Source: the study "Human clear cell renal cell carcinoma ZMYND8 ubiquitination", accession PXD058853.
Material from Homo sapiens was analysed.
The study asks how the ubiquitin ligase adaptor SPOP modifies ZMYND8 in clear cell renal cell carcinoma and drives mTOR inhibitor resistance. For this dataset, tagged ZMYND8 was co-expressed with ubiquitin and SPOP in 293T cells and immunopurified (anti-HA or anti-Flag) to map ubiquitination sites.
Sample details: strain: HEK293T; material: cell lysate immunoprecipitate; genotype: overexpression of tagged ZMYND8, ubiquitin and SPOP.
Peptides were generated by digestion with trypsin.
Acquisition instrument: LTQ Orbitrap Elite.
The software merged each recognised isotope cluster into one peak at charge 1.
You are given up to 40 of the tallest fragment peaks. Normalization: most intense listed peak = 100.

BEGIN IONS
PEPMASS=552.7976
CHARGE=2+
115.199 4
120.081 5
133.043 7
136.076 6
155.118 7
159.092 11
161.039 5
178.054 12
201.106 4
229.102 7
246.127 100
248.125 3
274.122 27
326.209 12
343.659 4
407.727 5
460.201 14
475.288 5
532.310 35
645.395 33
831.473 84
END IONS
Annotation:
475.288,y(4)
532.310,y(5)
645.395,y(6)
831.473,y(7)
274.122,b(2)
460.201,b(3)
407.727,y(7)-NH3++
133.043,a(1)
246.127,a(2)
159.092,W immonium
Ranked matches:
* C(cam)IWLGSQIK | high
Mods: carbamidomethylation on C1
Calculated monoisotopic mass: 1103.5798 Da
Matched intensity: 82%
Cleavages seen: 4 of 8
Species: Homo sapiens
Observed mass: 1103.581 Da
Termini: one end was not made by the enzyme
Stretches of unproven order: C1-I2, S6-K9